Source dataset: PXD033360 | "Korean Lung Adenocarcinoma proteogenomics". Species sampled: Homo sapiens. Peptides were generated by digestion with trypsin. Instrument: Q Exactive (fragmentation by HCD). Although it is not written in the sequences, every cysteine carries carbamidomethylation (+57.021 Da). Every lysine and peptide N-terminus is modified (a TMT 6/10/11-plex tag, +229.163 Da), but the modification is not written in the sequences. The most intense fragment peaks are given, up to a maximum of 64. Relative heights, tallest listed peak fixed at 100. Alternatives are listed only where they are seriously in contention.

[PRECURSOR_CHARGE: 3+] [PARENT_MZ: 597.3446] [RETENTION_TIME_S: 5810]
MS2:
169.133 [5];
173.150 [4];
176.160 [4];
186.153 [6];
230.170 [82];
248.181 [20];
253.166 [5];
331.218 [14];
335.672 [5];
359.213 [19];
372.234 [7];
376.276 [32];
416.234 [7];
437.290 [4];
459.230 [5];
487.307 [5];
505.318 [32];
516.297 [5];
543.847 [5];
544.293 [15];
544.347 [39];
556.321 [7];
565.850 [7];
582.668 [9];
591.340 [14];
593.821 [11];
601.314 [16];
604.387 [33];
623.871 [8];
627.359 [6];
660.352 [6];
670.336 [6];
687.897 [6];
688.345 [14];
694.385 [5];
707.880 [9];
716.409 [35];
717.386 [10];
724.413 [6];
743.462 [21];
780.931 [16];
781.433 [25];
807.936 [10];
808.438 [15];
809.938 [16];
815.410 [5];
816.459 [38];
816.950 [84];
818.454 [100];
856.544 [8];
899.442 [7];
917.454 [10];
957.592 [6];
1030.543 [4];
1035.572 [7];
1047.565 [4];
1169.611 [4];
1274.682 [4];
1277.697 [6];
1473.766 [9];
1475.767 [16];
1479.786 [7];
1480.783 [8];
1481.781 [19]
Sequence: EGQGSQTLRVEK (high, 99%)
PTMs: only the fixed ones
Chemical formula: C70[13C]8H134N20[15N]2O25
Theoretical neutral mass: 1789.0100 Da
Mass error: +1.1 ppm
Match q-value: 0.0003
From protein: Proton-coupled zinc antiporter SLC30A9, mitochondrial (SLC30A9, Q6PML9)
Residues: 74-85
Neutral mass: 1789.012 Da
Residues whose order the peaks leave open: Q6-T7
Matched peaks: 376.276: y1 | 505.318: y2 | 253.166: y2²⁺ | 604.387: y3 | 437.290: y5²⁺ | 623.871: y9²⁺ | 687.897: y10²⁺ | 716.409: y11²⁺ | 359.213: b1 | 416.234: b2 | 544.293: b3 | 601.314: b4 | 688.345: b5 | 917.454: b7 | 1030.543: b8 | 593.821: b9²⁺ | 707.880: b11²⁺ | 487.307: y2-H2O | 743.462: y4-NH3 | 372.234: y4-NH3²⁺ | 856.544: y5-NH3 | 957.592: y6-NH3 | 670.336: b5-H2O | 899.442: b7-H2O | 1169.611: b9-NH3 | 331.218: a1 | 516.297: a3 | 660.352: a5 | 591.340: parent-H2O³⁺ | 230.170: tag ion
Likely interfering peptide: GETGPSGPVGPAGAVGPR (3+, m/z 597.99): 556.321: y6 | 627.359: y7 | 724.413: y8 | 781.433: y9 | 815.410: b7